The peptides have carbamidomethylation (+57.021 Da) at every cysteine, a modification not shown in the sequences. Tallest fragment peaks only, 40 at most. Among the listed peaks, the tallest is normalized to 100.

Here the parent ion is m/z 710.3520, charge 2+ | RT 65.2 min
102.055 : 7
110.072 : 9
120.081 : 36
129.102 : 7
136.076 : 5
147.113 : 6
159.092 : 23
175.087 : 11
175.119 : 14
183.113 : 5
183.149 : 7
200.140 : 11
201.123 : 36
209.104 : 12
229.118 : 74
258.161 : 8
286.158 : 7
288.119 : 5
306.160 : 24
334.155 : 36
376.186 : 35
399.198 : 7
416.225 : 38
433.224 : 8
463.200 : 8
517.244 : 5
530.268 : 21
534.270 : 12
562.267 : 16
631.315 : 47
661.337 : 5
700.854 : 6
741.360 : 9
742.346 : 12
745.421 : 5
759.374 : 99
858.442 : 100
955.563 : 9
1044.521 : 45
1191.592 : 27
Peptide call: VEFWVQTNPGSR (good)
Mods: none
Calculated monoisotopic mass: 1418.6943 Da
Mass error: -3.4 ppm
Share of listed intensity explained: 86%
Cleavages seen: 8 of 11
Residues the ladder does not order: V1-E2, P9-S11
Fragment assignments: Imm-E (102.055), Imm-F (120.081), Imm-W (159.092), y1 (175.119), a2 (201.123), b2 (229.118), int. FW-CO (306.160), int. FW (334.155), b3 (376.186), y4-NH3 (399.198), y4 (416.225), int. FWV (433.224), int. EFW (463.200), y5 (530.268), a4 (534.270), b4 (562.267), y6 (631.315), b5 (661.337), y7-H2O (741.360), y7-NH3 (742.346), y7 (759.374), y8 (858.442), y9 (1044.521), y10 (1191.592)

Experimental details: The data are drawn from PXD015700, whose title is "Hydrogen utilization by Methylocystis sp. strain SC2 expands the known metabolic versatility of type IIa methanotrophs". The sample derives from Methylocystis hydrogenophila. Recorded for this sample: strain: SC2; material: cells. Protease: trypsin. These spectra were measured on Q Exactive.